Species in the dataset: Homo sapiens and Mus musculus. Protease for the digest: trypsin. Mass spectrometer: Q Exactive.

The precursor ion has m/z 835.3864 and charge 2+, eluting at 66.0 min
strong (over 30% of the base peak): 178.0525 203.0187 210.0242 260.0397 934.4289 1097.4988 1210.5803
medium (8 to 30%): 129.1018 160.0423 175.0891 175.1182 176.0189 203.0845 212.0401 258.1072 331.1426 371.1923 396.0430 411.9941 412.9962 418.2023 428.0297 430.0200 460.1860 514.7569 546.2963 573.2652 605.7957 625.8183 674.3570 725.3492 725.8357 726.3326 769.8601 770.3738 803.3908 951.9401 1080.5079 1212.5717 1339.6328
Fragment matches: 175.12: y1+, 418.20: y3+, 546.30: y4+, 674.36: y5+, 803.39: y6+, 934.43: y7+, 1097.50: y8+, 1210.58: y9+, 605.80: y9++, 1339.63: y10+, 769.86: y12++, 203.08: b2+, 331.14: b3+, 460.19: b4+, 573.27: b5+, 725.35: y11-H2O++, 725.84: y11-NH3++, 175.09: a2+, 258.11: internal QE, 371.19: internal QEL, 726.33: y11-NH3++ isotope
Possible identities: {"MAQELYMEQKNER": "high, 99%"}
PTMs: none
Elemental formula: C69H112N20O24S2
Theoretical neutral mass: 1668.7600 Da
Error: -1.0 ppm
Intensity explained: 46%
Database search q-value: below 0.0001
Protein: Eukaryotic translation initiation factor 3 subunit B (EIF3B, P55884)
Residues: 763-775
Neutral mass: 1668.758 Da
Order not shown by the fragments: N11-E12